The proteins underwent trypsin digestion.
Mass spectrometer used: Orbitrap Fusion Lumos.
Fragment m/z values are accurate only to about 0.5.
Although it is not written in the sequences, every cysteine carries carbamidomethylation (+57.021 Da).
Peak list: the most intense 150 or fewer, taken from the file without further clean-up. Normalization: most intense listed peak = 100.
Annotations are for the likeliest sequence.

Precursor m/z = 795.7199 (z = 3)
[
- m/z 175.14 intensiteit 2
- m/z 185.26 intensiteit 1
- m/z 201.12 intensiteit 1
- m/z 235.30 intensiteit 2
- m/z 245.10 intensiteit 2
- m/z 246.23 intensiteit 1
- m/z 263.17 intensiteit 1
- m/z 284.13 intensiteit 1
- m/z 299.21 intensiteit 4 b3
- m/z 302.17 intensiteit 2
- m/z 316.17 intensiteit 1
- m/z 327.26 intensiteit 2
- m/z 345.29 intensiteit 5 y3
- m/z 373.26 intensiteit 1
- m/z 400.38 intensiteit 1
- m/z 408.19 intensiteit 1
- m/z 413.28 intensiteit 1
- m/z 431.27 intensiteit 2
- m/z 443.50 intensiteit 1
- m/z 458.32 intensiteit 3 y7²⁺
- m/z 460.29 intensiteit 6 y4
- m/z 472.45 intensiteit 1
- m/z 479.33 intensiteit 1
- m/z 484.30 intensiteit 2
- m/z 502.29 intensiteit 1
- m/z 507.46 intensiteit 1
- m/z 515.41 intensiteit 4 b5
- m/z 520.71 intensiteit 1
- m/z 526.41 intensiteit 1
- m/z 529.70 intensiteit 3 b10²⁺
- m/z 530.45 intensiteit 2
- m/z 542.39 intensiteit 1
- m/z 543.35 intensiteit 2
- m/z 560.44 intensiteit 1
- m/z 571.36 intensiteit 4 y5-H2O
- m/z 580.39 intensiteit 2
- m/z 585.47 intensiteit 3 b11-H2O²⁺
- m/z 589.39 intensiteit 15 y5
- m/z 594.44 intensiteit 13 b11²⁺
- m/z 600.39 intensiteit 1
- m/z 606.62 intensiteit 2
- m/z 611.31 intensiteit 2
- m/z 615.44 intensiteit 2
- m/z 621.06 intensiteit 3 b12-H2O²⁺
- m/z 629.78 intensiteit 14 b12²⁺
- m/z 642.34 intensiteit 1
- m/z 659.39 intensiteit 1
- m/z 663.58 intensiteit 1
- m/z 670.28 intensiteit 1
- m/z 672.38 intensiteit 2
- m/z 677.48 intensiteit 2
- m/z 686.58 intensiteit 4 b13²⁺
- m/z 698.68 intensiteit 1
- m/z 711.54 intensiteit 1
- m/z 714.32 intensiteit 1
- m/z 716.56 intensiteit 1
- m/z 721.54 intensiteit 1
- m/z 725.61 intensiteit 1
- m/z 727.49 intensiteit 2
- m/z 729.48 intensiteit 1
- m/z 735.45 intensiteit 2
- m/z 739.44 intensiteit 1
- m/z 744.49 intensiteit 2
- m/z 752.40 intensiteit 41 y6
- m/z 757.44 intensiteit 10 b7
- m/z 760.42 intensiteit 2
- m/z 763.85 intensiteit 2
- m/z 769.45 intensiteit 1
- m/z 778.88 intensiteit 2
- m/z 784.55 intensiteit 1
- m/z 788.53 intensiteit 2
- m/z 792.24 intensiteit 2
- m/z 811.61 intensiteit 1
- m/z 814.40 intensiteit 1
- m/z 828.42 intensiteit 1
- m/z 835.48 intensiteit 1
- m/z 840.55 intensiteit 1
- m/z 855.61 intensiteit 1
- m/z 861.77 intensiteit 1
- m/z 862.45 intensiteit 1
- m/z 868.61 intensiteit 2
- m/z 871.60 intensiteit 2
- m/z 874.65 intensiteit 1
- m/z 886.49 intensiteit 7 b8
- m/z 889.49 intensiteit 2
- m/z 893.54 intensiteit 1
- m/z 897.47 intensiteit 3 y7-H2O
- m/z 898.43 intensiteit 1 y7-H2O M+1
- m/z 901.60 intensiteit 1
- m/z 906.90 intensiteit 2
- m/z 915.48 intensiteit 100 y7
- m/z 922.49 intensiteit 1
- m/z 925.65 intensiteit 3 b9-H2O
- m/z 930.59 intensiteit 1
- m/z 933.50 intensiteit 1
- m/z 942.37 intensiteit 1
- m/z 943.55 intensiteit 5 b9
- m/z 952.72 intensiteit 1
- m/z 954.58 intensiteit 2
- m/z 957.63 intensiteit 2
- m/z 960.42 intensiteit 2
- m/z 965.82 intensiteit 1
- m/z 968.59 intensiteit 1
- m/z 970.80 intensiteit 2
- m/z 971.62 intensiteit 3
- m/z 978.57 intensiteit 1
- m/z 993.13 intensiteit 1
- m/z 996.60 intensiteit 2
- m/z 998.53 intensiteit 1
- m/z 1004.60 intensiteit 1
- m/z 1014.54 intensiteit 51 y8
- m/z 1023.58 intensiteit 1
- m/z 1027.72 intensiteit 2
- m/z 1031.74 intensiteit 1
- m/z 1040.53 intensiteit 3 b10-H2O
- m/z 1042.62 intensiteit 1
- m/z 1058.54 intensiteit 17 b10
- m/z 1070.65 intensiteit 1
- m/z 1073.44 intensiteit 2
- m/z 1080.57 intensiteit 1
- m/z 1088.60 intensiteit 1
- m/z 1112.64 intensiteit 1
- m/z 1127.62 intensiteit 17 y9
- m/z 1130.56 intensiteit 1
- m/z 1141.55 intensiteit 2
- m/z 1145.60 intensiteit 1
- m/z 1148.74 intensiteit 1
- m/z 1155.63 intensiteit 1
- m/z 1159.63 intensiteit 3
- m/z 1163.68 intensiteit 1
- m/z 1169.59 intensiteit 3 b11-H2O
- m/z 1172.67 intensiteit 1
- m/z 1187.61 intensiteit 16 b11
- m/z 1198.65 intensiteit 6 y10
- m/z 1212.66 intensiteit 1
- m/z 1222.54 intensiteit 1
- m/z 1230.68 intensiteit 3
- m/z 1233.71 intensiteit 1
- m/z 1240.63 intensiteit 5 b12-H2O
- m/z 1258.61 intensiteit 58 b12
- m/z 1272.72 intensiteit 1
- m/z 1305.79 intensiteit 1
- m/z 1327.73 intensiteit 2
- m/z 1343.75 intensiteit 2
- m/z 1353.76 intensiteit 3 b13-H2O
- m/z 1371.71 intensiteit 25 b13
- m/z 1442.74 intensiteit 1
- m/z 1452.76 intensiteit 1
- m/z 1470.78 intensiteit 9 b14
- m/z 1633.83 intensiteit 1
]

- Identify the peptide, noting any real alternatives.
  KAVTDLEEGDEALVYYEDVAR (0.99)

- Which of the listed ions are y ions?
  y3, y4, y5, y6, y7, y8, y9 and y10.

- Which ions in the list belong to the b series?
  b3, b5, b7, b8, b9, b10, b11, b12, b13 and b14.

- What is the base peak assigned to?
  m/z 915.48 = y7; the last 7 residues (YYEDVAR), charge 1+.